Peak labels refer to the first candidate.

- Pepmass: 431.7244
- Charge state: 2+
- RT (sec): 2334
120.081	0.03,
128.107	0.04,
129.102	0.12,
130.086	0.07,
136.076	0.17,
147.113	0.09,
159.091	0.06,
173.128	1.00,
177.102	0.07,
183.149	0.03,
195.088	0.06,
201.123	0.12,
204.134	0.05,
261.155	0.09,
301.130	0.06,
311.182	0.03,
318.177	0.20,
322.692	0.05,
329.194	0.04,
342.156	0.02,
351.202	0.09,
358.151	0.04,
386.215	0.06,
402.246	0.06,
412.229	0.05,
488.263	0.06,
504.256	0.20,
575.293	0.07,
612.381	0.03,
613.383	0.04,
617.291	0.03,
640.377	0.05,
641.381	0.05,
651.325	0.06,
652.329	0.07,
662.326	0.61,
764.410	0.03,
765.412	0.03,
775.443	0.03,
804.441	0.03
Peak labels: {"147.113": "y(1) +K", "204.134": "y(2) +G", "261.155": "y(3) +G", "318.177": "y(4) +G", "504.256": "y(5) +W", "575.293": "y(6) +A", "662.326": "y(7) +S", "201.123": "b(2) +SI", "129.102": "y(1)-H2O", "130.086": "y(1)-NH3", "173.128": "a(2)", "301.130": "WGG internal", "358.151": "WGGG internal", "159.091": "imm. W"}
Top candidate: SISAWGGGK
Match probability: 99%
Elemental formula: C38H59N11O12; Source protein: Protein PTCD3 homolog, mitochondrial-like (LOC113508484, A0A7E5X4M0); Neutral mass: 861.434 Da; Order not fixed by the main ion series: S1-I2

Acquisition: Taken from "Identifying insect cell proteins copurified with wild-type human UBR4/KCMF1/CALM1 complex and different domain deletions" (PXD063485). Sample: Trichoplusia ni. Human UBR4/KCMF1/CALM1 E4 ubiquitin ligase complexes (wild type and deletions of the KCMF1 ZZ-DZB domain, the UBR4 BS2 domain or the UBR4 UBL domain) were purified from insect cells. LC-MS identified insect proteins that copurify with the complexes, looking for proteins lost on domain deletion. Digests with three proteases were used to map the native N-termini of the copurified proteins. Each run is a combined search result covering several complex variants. Sample conditions: strain: High Five cells; material: purified recombinant human UBR4/KCMF1/CALM1 complex with copurified insect proteins; extract: HisTrap affinity and size-exclusion purification. Proteolytic enzyme: trypsin. Data were collected with HCD fragmentation on Orbitrap Exploris 480.